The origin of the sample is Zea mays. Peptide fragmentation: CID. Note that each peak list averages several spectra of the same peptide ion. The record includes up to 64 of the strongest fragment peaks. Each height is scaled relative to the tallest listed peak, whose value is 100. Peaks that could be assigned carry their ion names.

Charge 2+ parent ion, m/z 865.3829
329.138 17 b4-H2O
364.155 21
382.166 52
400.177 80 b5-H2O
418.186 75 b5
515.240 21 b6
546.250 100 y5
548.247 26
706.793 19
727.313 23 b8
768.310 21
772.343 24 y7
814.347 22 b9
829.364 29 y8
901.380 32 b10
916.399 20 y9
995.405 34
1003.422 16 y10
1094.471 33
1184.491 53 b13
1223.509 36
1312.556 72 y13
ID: ASTSAPPDSSGPEPMVEA (probable)
Calculated monoisotopic mass: 1728.7512 Da | Matched intensity: 71% | Order not fixed by the main ion series: A1-A5, P7-D8, P12-E13, P14-A18